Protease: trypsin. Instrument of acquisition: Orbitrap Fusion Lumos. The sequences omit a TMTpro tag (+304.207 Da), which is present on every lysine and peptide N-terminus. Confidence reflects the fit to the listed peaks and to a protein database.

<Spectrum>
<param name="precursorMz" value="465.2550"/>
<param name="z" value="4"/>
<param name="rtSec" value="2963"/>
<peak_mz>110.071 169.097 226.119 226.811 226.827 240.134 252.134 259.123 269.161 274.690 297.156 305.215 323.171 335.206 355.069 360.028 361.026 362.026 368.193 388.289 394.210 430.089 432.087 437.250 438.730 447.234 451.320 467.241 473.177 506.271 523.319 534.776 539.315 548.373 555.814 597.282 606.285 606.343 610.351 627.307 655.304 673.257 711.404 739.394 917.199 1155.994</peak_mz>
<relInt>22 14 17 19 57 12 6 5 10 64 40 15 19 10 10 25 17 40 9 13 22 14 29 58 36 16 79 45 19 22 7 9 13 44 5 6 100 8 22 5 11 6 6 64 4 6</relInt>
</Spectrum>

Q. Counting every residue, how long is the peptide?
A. Peptide length = 11 residues.

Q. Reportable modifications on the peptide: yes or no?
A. Negative.

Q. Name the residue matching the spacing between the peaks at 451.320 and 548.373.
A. Subtraction gives 97.053, which matches the residue mass of proline (P) (97.053).

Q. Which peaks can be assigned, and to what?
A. 451.320 y1 +K | 548.373 y2 +P | 274.690 y2++ | 539.315 b2 +YA | 610.351 b3 +A | 739.394 b4 +E | 438.730 b5++ +H | 467.241 b6++ +G | 606.285 b8++ +YD | 597.282 b8-H2O++ | 711.404 a4 | 473.177 internal-HGYD | 110.071 immonium H | 305.215 cleaved tag

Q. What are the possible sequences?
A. {"YAAEHGYDVPK": 0.99}

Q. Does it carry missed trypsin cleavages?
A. No missed cleavages.

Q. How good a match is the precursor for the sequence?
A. Compared with the calculated m/z (465.2552), the error amounts to -0.5 ppm.

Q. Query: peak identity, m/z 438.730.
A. The ion b5++ gives the peak at m/z 438.730; it corresponds to the first 5 residues (YAAEH), charge 2+.